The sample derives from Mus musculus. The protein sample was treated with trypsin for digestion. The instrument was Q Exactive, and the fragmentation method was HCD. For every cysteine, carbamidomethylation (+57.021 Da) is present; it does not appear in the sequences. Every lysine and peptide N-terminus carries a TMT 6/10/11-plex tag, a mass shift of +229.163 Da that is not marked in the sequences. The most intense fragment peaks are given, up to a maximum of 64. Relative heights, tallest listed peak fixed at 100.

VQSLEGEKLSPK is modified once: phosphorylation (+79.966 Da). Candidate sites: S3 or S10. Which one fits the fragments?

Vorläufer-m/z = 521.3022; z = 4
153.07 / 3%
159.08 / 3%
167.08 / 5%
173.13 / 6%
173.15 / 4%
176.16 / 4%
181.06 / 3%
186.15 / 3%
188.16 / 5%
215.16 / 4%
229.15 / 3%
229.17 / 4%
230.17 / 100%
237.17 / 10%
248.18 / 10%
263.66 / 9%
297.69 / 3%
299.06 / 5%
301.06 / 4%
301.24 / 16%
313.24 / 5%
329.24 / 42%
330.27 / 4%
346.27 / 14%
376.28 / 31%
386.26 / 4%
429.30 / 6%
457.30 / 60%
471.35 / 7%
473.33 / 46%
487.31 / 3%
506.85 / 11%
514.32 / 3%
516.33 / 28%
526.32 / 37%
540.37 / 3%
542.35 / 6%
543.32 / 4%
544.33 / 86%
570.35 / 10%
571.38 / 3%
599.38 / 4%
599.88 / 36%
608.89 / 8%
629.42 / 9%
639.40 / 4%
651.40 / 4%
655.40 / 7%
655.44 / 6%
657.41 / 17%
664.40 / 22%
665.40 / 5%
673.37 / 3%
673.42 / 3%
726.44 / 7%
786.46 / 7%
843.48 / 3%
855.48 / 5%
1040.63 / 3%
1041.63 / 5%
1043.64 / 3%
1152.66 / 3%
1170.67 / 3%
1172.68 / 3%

site: S10 | peptide: VQSLEGEKLS[+79.9663]PK. Take b3 at 544.33, b4 at 657.41 and b5 at 786.46: this evidence fits S10 and not S3.

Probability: 0.99
Ions assigned: 230.17: tag ion; 237.17: y2^2+; 301.24: a1; 329.24: b1; 376.28: y1; 429.30: a2; 457.30: b2; 471.35: internal-KL; 473.33: y2; 487.31: internal-EK; 506.85: y5-H3PO4^2+; 516.33: a3; 526.32: b3-H2O; 542.35: y3-H3PO4; 544.33: b3; 599.88: y7-H3PO4^2+; 629.42: a4; 639.40: b4-H2O; 655.44: y4-H3PO4; 657.41: b4; 664.40: y8-H3PO4^2+; 665.40: b8^2+; 673.37: internal-EGEK; 786.46: b5; 843.48: b6